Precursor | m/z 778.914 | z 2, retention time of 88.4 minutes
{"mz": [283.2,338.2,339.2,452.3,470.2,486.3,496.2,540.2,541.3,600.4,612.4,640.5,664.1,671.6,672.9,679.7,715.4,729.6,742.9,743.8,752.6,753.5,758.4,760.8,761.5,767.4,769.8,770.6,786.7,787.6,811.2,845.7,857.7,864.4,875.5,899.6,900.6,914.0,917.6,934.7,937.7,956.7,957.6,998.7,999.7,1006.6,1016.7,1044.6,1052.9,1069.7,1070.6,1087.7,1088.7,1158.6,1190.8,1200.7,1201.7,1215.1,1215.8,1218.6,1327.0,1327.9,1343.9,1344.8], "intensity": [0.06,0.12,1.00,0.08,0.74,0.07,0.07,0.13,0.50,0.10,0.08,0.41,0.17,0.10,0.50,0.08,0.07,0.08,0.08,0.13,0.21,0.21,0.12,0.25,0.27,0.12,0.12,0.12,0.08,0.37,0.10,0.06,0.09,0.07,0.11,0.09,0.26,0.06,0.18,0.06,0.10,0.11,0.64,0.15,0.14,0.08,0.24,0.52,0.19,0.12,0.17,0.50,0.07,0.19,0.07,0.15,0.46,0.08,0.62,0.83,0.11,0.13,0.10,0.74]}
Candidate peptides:
1. VIEGNSGLFVAMPSK[Label:13C(6)15N(2)]	99%
PTMs: a heavy SILAC label on K15
Monoisotopic mass: 1555.8160 Da
Backbone bonds with an ion: 12 of 14
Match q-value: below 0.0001
Species: Staphylococcus aureus
Residues whose order the peaks leave open: P13-K15
Assigned peaks: {"y3 +PSK[Label:13C(6)15N(2)]": 339.2, "y4 +M": 470.2, "y5 +A": 541.3, "y6 +V": 640.5, "y7 +F": 787.6, "y8 +L": 900.6, "y9 +G": 957.6, "y10 +S": 1044.6, "y11 +N": 1158.6, "y12 +G": 1215.8, "y13 +E": 1344.8, "y13++": 672.9, "y14++ +I": 729.6, "b6": 600.4, "b9 +GLF": 917.6, "b10 +V": 1016.7, "b11 +A": 1087.7, "b12 +M": 1218.6, "y4-H2O": 452.3, "b5-NH3": 496.2, "b8-NH3": 753.5, "b10-H2O": 998.7, "b11-H2O": 1069.7, "b11-NH3": 1070.6, "b12-H2O": 1200.7, "b12-NH3": 1201.7, "a12": 1190.8, "precursor-H2O++": 769.8, "b11 13C": 1088.7}

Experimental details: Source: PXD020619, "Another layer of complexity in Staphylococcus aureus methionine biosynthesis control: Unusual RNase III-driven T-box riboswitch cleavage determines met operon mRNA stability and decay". The sample was taken from Staphylococcus aureus subsp. aureus str. Newman. Proteolysis was carried out with trypsin. The fragments were produced by CID. Fragments were measured at unit resolution, so match them within 0.5 m/z.